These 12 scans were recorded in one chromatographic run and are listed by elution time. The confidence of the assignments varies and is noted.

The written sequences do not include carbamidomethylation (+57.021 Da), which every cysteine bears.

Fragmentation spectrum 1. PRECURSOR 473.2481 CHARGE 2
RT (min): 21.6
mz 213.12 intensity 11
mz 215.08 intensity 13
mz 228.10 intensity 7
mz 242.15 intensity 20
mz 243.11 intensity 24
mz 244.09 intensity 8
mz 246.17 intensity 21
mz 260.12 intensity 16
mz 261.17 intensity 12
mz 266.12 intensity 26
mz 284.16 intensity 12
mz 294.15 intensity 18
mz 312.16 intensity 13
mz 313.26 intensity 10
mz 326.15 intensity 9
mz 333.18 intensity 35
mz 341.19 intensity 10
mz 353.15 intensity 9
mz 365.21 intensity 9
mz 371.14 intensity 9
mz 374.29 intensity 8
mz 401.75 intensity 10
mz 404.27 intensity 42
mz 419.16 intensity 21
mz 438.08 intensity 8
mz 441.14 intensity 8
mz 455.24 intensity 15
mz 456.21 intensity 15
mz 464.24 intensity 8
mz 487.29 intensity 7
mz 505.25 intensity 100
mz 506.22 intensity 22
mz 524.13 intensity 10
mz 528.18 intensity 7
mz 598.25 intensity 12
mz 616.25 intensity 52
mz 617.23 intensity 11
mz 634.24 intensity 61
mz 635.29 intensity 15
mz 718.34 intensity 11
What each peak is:
246.17: y2
333.18: y3
404.27: y4
505.25: y5
634.24: y6
374.29: y7^2+
312.16: b3
441.14: b4
228.10: y2-H2O
487.29: y5-H2O
294.15: b3-H2O
524.13: b5-H2O
284.16: a3
464.24: prec-H2O^2+
506.22: y5 13C
635.29: y6 13C
Match: ES[Dehydrated]LETASVK
Estimated probability: 0.45
Next best: E[Dehydrated]SLETASVK 0.30; ESLE[Dehydrated]TASVK 0.10; none of these 0.15
The peaks do not settle the modification site.
Protein's organism: Bacillus subtilis; Observed mass: 944.482 Da

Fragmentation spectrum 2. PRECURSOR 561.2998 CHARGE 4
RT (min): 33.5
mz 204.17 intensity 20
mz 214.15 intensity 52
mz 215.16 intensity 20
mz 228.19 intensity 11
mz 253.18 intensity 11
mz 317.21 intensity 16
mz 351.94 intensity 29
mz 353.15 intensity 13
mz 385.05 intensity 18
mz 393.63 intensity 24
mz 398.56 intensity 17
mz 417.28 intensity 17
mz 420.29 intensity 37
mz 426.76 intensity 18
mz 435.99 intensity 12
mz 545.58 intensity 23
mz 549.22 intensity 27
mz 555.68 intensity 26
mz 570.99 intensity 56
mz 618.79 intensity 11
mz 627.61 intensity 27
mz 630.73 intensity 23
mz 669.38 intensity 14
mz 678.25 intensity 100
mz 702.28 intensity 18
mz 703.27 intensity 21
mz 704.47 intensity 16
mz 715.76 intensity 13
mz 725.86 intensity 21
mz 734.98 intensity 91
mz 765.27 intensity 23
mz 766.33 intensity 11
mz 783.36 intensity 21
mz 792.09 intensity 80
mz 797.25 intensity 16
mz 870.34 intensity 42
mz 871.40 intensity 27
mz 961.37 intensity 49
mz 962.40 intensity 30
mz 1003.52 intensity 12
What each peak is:
420.29: y4
549.22: y5
678.25: y6
765.27: y7
961.37: y9
545.58: y10^2+
630.73: y12^2+
715.76: y14^2+
417.28: b3
870.34: b8
783.36: b15^2+
627.61: b18^3+
253.18: b2-NH3
766.33: y7 13C
871.40: b8 13C
962.40: y9 13C
Match: IRFPET[Dehydrated]SGIGIKPVSEEGTSR
Estimated probability: 0.40
Next best: IRFPETS[Dehydrated]GIGIKPVSEEGTSR 0.30; IRFPE[Dehydrated]TSGIGIKPVSEEGTSR 0.20
The peaks do not settle the modification site.
Protein's organism: Bacillus subtilis; Observed mass: 2241.170 Da

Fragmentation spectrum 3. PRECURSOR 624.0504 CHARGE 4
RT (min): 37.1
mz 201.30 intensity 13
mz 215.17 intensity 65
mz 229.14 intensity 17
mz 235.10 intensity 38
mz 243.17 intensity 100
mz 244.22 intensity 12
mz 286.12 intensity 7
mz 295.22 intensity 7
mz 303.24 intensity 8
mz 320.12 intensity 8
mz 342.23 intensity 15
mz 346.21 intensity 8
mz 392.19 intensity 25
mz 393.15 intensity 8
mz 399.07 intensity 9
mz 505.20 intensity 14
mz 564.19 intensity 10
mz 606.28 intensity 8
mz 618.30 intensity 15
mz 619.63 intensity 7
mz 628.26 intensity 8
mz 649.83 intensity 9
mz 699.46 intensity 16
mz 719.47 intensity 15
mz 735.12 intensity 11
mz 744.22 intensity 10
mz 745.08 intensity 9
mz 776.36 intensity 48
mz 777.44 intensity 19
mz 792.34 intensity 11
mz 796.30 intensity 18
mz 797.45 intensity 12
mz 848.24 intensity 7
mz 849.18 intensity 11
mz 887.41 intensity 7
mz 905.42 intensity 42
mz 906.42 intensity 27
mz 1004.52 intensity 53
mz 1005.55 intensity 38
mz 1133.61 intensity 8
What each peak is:
346.21: y4
229.14: y5^2+
796.30: y9
564.19: y12^2+
735.12: y17^2+
792.34: y18^2+
848.24: y19^2+
905.42: y20^2+
320.12: b3
606.28: b12^2+
215.17: y2-NH3
235.10: a2
699.46: y8 or y16^2+
619.63: prec-H2O^4+
Match: DFGIDHIINAGGGVHGHPNGAQ[Ammonia-loss]GGGR
Estimated probability: 0.20
Next best: DFGIDHIINAGGGVHGHPN[Ammonia-loss]GAQGGGR 0.15; none of these 0.65
The peaks do not settle the modification site.
Observed mass: 2492.172 Da

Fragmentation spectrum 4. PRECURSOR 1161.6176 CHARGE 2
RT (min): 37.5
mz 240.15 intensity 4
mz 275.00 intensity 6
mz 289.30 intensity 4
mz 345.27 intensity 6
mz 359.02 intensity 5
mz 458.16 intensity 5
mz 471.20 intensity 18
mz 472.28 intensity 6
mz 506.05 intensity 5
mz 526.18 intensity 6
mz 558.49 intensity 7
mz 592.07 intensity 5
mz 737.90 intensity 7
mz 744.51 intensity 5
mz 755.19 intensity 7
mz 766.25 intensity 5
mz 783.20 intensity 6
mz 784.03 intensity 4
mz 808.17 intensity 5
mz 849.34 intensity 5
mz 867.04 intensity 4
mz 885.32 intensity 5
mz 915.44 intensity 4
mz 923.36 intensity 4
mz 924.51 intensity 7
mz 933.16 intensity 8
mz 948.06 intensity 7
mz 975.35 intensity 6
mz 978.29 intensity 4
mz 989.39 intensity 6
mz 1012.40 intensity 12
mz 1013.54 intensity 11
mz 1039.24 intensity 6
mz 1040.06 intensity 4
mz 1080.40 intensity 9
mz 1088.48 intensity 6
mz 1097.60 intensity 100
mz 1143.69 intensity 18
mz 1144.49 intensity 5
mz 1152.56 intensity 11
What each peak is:
345.27: y3
458.16: y4
744.51: y7
978.29: y9
359.02: b3
783.20: b6
1012.40: b8
240.15: b2-H2O
766.25: b6-NH3
755.19: a6
Match: KETYNFTKPYAYAGTQIVVK via the M+1 peak
Estimated probability: 0.65
Next best: KETYN[Deamidated]FTKPYAYAGTQIVVK 0.15; none of these 0.20
A deamidated peptide is hard to tell from a heavier isotope of the unmodified one.
Protein's organism: Bacillus subtilis; Observed mass: 2321.221 Da (M+1 peak)

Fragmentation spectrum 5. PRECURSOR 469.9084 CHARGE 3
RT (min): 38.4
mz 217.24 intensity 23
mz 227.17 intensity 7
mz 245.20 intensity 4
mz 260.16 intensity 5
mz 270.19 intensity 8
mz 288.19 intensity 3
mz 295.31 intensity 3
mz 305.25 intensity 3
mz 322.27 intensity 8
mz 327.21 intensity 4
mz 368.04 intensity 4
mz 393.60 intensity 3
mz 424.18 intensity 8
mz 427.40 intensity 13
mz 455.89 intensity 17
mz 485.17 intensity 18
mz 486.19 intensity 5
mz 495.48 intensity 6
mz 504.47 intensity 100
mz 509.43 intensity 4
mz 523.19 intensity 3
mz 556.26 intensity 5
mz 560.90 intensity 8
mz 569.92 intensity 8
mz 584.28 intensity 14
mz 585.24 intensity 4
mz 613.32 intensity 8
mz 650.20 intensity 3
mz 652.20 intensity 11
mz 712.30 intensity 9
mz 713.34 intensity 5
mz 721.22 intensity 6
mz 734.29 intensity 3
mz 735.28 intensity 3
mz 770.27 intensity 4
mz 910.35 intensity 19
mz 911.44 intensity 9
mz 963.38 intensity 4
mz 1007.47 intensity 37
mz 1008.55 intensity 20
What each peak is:
322.27: y2
485.17: y3
584.28: y4
770.27: y6
427.40: y7^2+
910.35: y8
455.89: y8^2+
1007.47: y9
504.47: y9^2+
569.92: y10^2+
270.19: b3
486.19: y3 13C
585.24: y4 13C
911.44: y8 13C
1008.55: y9 13C
Match: GVIMPGT[Dehydrated]GEVYFR
Estimated probability: 0.70
Next best: GVIMPGTGE[Dehydrated]VYFR 0.15
The peaks do not settle the modification site.
Protein's organism: Bacillus subtilis; Observed mass: 1406.703 Da

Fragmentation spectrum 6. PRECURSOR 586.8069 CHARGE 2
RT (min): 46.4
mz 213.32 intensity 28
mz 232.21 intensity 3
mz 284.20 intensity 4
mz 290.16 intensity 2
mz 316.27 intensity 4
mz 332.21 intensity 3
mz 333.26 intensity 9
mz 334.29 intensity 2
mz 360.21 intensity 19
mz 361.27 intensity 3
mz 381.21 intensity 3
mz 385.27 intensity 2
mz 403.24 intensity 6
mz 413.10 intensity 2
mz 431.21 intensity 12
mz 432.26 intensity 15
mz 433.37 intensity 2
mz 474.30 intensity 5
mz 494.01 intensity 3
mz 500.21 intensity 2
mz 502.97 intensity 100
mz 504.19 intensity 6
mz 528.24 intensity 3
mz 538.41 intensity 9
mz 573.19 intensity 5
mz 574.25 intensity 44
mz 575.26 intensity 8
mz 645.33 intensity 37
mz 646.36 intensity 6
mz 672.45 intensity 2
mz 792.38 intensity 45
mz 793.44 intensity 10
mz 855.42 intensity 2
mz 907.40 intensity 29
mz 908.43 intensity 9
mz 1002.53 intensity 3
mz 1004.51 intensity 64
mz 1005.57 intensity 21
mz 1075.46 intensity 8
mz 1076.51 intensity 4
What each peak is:
232.21: y2
333.26: y3
432.26: y4
574.25: y6
645.33: y7
792.38: y8
907.40: y9
1004.51: y10
502.97: y10^2+
1075.46: y11
538.41: y11^2+
381.21: b4
528.24: b5
500.21: a5
433.37: y4 13C
575.26: y6 13C
646.36: y7 13C
793.44: y8 13C
908.43: y9 13C
1005.57: y10 13C
1076.51: y11 13C
Match: PAPDFAAAVTGR
Estimated probability: 0.99
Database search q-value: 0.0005; Protein's organism: Bacillus subtilis; Observed mass: 1171.599 Da

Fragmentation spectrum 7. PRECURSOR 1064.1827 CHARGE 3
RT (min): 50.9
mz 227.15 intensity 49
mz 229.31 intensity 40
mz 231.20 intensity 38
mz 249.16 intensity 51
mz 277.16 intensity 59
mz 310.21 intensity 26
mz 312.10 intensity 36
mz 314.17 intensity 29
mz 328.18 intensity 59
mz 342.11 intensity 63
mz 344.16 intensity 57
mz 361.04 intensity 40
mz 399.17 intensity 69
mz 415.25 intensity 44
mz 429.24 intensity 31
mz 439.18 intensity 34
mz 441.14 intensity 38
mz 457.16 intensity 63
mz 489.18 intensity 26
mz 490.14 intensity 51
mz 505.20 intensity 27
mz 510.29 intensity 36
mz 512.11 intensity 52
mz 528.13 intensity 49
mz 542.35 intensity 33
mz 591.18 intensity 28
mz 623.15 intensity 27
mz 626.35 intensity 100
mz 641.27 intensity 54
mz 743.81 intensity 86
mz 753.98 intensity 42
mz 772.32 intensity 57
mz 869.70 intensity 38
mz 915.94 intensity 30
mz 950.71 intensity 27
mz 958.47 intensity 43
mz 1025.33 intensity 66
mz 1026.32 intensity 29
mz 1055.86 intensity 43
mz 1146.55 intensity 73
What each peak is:
361.04: y3
490.14: y4
1025.33: y9
626.35: y11^2+
342.11: b3
441.14: b4
542.35: b5
591.18: b11^2+
753.98: b14^2+
314.17: a3
1026.32: y9 13C
Match: IDIVTDQTSAHDPLIGYVPEGYSLDEADR via the M+1 peak
Estimated probability: 0.90
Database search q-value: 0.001; Protein's organism: Bacillus subtilis; Observed mass: 3189.526 Da (M+1 peak)

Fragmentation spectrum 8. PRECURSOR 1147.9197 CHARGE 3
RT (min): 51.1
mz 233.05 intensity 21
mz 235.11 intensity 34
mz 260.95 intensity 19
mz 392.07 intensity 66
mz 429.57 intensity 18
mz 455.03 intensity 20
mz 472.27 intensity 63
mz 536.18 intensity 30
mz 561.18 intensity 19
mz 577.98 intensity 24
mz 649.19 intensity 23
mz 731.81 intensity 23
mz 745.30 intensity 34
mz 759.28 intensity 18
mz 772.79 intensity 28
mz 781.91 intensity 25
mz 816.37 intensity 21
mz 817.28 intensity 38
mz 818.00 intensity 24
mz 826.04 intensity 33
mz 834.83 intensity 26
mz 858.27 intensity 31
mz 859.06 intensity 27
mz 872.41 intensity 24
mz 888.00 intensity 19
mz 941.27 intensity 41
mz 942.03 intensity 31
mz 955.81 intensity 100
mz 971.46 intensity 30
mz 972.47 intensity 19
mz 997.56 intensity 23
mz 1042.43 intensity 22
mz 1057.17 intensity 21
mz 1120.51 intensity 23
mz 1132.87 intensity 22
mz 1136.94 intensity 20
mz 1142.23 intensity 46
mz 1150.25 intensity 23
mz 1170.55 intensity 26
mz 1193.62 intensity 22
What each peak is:
472.27: y4
745.30: y7
858.27: y8
429.57: y8^2+
971.46: y9
1042.43: y10
1170.55: y11
834.83: y15^2+
392.07: b3
781.91: b13^2+
955.81: b16^2+
826.04: y15-H2O^2+
235.11: a2
972.47: y9 13C
Match: MMELTGKHELYDNPLHPYTQALLSSVPVTR via the M+1 peak
Estimated probability: 0.85
Next best: none of these 0.15
Protein's organism: Bacillus subtilis; Observed mass: 3440.737 Da (M+1 peak)

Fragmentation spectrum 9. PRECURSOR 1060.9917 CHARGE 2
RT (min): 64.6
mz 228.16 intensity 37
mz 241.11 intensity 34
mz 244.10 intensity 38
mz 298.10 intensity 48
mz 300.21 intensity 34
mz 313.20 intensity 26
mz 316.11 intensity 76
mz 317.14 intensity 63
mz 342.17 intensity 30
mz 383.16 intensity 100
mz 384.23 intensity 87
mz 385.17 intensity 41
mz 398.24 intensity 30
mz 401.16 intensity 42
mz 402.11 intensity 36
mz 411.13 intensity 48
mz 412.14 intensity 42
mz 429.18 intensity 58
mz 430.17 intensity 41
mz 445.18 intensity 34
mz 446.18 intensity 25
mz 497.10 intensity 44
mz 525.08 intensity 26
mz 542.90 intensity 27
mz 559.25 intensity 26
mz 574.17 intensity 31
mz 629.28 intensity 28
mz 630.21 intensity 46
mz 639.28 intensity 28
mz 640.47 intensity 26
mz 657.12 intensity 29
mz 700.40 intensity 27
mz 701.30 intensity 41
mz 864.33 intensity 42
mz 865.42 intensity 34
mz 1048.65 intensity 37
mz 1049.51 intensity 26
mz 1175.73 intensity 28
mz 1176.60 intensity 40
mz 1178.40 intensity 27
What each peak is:
574.17: y6
1175.73: y10
300.21: b3-H2O
Match: ADMDDIANVFQYYAGLADK via the M+1 peak
Estimated probability: 0.40
Next best: EWEEKYM[Oxidation]KPFRTDMSK 0.05; none of these 0.55
More than one peptide fits the precursor and some of the fragments.
Observed mass: 2119.969 Da (M+1 peak)

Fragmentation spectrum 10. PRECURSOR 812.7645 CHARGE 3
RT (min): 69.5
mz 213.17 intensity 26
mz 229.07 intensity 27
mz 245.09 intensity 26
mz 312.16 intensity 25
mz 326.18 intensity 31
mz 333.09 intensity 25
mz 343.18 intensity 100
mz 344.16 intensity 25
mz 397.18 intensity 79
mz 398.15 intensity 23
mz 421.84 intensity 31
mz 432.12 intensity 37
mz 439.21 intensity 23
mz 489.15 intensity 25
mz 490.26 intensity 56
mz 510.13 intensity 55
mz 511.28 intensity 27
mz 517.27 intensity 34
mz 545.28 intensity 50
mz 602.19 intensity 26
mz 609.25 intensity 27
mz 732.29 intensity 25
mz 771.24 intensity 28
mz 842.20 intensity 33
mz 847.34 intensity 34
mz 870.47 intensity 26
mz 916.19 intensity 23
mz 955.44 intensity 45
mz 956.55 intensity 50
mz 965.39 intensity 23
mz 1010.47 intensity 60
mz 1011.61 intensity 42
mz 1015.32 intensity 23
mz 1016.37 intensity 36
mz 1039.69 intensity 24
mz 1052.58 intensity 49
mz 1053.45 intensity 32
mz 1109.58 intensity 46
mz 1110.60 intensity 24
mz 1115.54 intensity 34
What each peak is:
489.15: y5
245.09: y5^2+
602.19: y6
965.39: y9
1052.58: y10
771.24: b7
842.20: b8
421.84: b8^2+
955.44: b9
229.07: y2-NH3
312.16: b3-NH3
732.29: y14-NH3^2+ or y14-H2O^2+
1053.45: y10 13C
Match: RGDVVEDAIIDTVSSYLIDAGVK via the M+1 peak
Estimated probability: 0.90
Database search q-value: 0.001; Protein's organism: Bacillus subtilis; Observed mass: 2435.272 Da (M+1 peak)

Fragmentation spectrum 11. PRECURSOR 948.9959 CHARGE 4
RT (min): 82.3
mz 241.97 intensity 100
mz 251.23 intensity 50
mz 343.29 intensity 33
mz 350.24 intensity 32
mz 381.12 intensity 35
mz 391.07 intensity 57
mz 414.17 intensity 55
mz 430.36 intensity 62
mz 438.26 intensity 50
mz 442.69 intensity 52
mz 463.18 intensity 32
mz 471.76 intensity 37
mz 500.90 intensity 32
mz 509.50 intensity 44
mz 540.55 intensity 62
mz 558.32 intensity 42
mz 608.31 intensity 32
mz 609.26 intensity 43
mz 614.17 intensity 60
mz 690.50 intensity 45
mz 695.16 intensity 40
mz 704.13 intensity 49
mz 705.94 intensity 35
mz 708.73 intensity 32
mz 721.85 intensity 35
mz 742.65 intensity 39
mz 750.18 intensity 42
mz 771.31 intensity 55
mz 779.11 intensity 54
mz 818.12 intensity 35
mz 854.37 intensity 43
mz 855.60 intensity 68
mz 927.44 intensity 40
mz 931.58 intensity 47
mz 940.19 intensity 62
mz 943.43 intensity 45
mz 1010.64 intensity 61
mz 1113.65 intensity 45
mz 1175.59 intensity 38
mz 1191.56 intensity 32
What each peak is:
608.31: y6
854.37: y8
1010.64: y10
414.17: b4
Match: DGKLPVVNFAAGGVATPADAALMMQLGADGVFVGSGIFK via the M+1 peak
Estimated probability: 0.55
Next best: none of these 0.45
Observed mass: 3791.954 Da (M+1 peak)

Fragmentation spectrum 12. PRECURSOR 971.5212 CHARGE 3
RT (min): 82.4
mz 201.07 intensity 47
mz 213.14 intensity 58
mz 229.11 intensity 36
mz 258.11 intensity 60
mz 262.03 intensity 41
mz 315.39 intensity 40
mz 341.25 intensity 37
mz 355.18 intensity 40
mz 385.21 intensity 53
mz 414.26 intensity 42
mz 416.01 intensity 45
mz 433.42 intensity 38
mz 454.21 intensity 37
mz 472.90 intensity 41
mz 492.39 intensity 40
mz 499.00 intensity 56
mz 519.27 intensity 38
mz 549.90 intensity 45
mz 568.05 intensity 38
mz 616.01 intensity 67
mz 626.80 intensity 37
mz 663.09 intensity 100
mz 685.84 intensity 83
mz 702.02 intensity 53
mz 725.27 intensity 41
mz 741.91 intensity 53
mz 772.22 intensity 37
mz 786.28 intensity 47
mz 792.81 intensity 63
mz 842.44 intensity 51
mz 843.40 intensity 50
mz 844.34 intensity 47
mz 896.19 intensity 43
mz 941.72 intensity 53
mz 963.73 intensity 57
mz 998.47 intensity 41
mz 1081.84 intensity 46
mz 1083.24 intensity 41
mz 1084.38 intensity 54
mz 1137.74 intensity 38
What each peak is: nothing assigned
Match: no peptide assigned
Observed mass: 2911.542 Da

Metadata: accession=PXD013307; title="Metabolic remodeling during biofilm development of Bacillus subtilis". Sample: Bacillus subtilis subsp. subtilis NCIB 3610 = ATCC 6051 = DSM 10. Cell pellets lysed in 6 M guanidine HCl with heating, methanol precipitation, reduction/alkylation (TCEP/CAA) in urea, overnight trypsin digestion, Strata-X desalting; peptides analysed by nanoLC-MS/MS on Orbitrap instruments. Recorded for this sample: strain: NCIB 3610; material: pellicle biofilm cells; time: 32 h. Protease for the digest: trypsin. The data were collected using HCD fragmentation. Fragment masses are of low resolution, good to about 0.5 m/z.